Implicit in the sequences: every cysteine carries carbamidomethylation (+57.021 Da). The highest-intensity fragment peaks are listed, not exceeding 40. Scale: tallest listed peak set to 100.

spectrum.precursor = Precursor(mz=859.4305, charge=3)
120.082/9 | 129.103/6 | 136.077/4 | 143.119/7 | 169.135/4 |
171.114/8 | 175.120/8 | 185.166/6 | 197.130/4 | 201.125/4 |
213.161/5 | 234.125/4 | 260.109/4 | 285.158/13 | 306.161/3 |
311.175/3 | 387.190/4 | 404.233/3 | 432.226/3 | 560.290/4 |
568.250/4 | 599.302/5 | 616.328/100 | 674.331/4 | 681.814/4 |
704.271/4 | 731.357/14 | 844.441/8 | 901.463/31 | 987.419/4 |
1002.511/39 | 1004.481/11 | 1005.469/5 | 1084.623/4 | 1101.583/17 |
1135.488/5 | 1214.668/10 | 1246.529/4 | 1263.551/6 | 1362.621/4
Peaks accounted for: 175.120 y1; 306.161 y2; 616.328 y5; 731.357 y6; 844.441 y7; 901.463 y8; 1002.511 y9; 1101.583 y10; 1214.668 y11; 171.114 b2; 285.158 b3; 432.226 b4; 560.290 b6; 674.331 b7; 1135.488 b11; 1263.551 b12; 1362.621 b13; 599.302 y5-NH3; 987.419 b10-NH3; 1246.529 b12-NH3; 143.119 a2; 404.233 a4; 185.166 internal-VL-CO; 201.125 internal-VT; 213.161 internal-VL; 260.109 internal-MQ; 311.175 internal-PNV; 387.190 internal-TGLD; 120.082 Imm-F
Suggested sequence: AVNFGANSENMQVLVTGLDPNVMR
Certainty: almost certain
Modifications: none | Formula: C109H178N32O36S2 | Calculated monoisotopic mass: 2575.2523 Da | Precursor error: +6.7 ppm | Explained intensity: 86% | From protein: Alpha-L-arabinofuranosidase 1 (ASD1, Q9SG80) | Organism: Arabidopsis thaliana | Neutral mass: 2575.270 Da | Order not shown by the fragments: A1-V2, G5-A6, S8-M11, P20-V22

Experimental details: Taxon: Arabidopsis thaliana. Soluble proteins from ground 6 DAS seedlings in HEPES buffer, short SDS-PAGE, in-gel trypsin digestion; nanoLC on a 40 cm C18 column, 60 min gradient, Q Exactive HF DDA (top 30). Digestion of the proteins employed trypsin.